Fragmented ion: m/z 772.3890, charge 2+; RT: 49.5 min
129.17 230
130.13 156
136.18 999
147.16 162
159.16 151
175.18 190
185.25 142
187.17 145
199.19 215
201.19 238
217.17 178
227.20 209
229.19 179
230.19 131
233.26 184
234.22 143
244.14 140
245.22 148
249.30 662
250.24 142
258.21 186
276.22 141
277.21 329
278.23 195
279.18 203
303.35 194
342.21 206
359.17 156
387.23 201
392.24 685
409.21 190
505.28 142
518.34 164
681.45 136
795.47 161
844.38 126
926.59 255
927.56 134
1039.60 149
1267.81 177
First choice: LYDLLMNYLEEK
Assignment confidence: 99%
PTMs: none
Chemical formula: C71H110N14O22S
Precursor mass error: -0.3 ppm
Share of listed intensity explained: 55%
Protein match: Complement component 1 Q subcomponent-binding protein, mitochondrial (413762, A0A7M7R724)
Protein positions: 220-231
Neutral mass: 1542.763 Da
Peak annotations:
129.17 230 y1-H2O
130.13 156 ?
136.18 999 imm(Y)
147.16 162 y1
159.16 151 ?
175.18 190 ?
185.25 142 ?
187.17 145 ?
199.19 215 ?
201.19 238 ?
217.17 178 ?
227.20 209 ?
229.19 179 ?
230.19 131 ?
233.26 184 ?
234.22 143 ?
244.14 140 ?
245.22 148 ?
249.30 662 a2
250.24 142 ?
258.21 186 y2-H2O
276.22 141 y2
277.21 329 b2
278.23 195 ?
279.18 203 ?
303.35 194 ?
342.21 206 ?
359.17 156 ?
387.23 201 y3-H2O
392.24 685 b3
409.21 190 ?
505.28 142 b4
518.34 164 y4
681.45 136 y5
795.47 161 y6
844.38 126 ?
926.59 255 y7
927.56 134 y7 13C
1039.60 149 y8
1267.81 177 y10

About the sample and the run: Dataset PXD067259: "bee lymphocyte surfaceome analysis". The sample was prepared from Apis mellifera. Sample details: material: hemocytes; extract: cell-surface tryptic shaving peptides. Peptides were produced with trypsin as the protease. Instrument: Orbitrap Exploris 240 (fragmentation by HCD). Fragments were measured at unit resolution, so match them within 0.5 m/z.